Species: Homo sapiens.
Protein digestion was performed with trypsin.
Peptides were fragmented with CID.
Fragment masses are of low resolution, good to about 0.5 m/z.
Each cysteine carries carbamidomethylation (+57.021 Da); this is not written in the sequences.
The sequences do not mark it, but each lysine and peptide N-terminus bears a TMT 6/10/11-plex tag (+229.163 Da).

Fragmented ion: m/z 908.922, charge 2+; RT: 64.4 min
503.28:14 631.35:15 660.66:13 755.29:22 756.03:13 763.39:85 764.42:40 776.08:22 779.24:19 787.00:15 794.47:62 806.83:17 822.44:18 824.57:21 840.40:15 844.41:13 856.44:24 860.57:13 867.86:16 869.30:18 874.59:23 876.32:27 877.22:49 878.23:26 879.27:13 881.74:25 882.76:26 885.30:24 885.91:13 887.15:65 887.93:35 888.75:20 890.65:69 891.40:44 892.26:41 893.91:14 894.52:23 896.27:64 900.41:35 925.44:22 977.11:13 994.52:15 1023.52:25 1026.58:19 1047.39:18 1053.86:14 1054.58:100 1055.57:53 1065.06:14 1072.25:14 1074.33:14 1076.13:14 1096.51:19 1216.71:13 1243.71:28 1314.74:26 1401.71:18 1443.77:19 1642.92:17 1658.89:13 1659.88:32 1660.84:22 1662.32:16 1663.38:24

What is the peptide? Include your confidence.
- GESAGYMEPYEAQR (prob. 99%)

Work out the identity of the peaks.
y6 763.39
y8 1023.52
y10 1243.71
y12 1401.71
b5 631.35
b6 794.47
b7 925.44
b8 1054.58
b11 1443.77
b13 1642.92
y4 or b3 503.28
y11 or b10 1314.74
p-H2O++ 900.41
y6 isotope 764.42
b8 isotope 1055.57

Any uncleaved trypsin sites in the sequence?
The peptide contains none.